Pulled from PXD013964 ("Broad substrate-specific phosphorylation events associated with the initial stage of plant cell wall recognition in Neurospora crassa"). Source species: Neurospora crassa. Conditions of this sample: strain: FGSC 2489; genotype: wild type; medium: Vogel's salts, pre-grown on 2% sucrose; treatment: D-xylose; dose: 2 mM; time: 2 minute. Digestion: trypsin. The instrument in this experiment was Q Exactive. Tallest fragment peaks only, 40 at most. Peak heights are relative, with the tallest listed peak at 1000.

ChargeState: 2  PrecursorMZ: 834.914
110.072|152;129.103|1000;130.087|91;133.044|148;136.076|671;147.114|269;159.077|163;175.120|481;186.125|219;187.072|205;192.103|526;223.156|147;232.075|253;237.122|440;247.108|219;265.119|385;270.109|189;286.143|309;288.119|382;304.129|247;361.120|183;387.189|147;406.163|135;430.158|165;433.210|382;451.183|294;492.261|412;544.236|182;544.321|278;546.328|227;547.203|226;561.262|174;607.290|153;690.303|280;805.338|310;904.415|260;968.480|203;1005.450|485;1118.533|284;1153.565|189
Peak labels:
y(1)-H2O	129.103
y(4)	492.261
y(1)	147.114
y(8)	968.480
y(10)	1153.565
y(5)	607.290
imm C(cam)	133.044
y(1)-NH3	130.087
Peptide call: KSWNGQFTIDC(+57.02)GKK
Confidence: 90%
Other contenders: n/a
Modified residues: carbamidomethylation on C11 | Formula: C73H113N21O22S | Calculated mass: 1667.8090 Da | Share of listed intensity explained: 21% | Source protein: Vacuolar protease A (pep-4, Q01294) | Location: 308-321 | Organism: Neurospora crassa | Observed mass: 1667.813 Da | Order not shown by the fragments: K1-N4, G5-Q6, F7-I9, C11-K13